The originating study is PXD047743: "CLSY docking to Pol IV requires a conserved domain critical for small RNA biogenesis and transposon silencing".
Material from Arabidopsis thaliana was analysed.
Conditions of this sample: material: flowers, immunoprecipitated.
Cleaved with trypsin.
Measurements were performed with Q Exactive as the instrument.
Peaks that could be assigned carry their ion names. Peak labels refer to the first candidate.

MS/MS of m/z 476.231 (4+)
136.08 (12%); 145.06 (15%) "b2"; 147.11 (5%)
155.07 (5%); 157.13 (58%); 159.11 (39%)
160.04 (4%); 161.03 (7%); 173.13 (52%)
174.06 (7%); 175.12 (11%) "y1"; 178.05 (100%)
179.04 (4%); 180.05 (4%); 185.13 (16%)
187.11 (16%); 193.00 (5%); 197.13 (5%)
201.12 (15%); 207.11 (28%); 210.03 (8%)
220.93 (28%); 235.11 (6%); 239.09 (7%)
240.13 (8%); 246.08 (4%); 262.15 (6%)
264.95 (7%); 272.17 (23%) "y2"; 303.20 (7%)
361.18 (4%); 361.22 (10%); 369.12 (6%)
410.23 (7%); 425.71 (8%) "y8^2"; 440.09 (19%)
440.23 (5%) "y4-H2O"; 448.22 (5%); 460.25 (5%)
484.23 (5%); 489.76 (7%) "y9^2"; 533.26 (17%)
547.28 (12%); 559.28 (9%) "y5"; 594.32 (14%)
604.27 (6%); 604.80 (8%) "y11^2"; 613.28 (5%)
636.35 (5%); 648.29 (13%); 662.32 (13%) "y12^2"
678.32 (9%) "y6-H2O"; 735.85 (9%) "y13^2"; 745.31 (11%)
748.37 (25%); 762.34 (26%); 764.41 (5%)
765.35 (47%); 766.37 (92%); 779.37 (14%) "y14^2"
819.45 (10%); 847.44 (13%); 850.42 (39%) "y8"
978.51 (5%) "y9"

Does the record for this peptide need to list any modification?
No, nothing to report.

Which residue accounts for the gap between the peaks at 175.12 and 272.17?
The two peaks differ by 97.05; this matches proline (P), residue mass 97.05.

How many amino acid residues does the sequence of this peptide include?
Number of residues: 18.

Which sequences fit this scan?
* SGSISFDTEKPGHTGEPR [confident]

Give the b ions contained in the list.
b2.